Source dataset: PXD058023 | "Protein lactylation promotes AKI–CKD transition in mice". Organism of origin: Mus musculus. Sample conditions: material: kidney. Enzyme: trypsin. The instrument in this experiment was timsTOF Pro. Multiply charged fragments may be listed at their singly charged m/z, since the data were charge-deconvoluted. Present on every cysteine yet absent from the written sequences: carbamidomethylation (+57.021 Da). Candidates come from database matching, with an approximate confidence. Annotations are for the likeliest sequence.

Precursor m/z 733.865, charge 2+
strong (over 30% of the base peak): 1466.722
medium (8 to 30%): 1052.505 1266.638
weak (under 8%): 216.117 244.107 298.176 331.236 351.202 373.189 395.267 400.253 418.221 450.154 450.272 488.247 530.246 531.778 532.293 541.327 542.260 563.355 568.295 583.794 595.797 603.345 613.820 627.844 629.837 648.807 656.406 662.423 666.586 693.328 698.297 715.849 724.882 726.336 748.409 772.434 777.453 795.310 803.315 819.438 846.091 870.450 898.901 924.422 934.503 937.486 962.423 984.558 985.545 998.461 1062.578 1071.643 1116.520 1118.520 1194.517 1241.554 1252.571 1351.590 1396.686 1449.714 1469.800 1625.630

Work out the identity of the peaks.
y3 at 351.202; y4 at 450.272; b4 at 530.246; y5 at 563.355; y6 at 662.423; y7 at 777.453; y8 at 937.486; y9 at 1052.505; b9 at 1116.520; y10 at 1266.638; prec at 1466.722

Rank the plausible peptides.
  AEK(hib)DCDVLVGFK | high

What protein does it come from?
Serine incorporator 3 (Serinc3, Q9QZI9), residues 85 to 96.